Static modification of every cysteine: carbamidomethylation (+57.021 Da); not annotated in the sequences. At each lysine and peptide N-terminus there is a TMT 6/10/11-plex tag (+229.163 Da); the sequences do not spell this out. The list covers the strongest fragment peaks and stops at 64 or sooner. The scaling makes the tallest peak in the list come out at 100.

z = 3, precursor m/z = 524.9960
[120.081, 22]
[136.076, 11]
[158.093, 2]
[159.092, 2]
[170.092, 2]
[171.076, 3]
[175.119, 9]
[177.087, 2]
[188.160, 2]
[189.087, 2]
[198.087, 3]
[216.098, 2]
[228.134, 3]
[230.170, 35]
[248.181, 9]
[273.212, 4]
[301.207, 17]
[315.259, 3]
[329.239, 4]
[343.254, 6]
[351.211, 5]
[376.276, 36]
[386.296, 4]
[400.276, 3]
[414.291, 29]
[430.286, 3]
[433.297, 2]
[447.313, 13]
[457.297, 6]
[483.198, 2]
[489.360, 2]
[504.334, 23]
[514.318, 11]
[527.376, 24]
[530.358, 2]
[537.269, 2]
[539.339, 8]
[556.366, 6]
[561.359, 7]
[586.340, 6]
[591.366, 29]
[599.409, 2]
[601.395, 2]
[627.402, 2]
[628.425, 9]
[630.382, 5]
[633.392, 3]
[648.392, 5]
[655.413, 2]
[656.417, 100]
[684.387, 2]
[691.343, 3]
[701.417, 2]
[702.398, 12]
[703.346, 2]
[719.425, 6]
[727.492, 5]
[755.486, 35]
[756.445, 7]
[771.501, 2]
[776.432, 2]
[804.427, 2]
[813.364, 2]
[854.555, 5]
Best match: ALLEVVQSGAK (confidence 99%)
Modifications: only the fixed ones | Chemical formula: C65[13C]8H127N15[15N]2O20 | Monoisotopic mass: 1571.9652 Da | Explained intensity: 69% | Bond coverage: 10 of 10 | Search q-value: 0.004 | Order taken from the database: none
Fragment assignments:
  198.087 internal QS-H2O
  216.098 internal QS
  228.134 internal VQ
  230.170 tag ion
  273.212 a1+
  301.207 b1+
  351.211 y5-H2O++
  376.276 y1+
  386.296 a2+
  414.291 b2+
  430.286 y2-NH3+
  447.313 y2+
  504.334 y3+
  527.376 b3+
  591.366 y4+
  628.425 a4+
  656.417 b4+
  701.417 y5-H2O+
  702.398 y5-NH3+
  719.425 y5+
  727.492 a5+
  755.486 b5+
  854.555 b6+

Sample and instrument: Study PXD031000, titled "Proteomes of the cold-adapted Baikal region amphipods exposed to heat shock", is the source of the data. Recorded for this sample: organism: Eulimnogammarus cyaneus; material: whole body; mixed conditions: heat shock (24.6 °C, 24 h), control 6 °C before and after exposition, pooled reference. Proteins were subjected to digestion with trypsin. Mass spectrometer used: Q Exactive. Charge deconvolution was applied to those fragments whose charge was readable.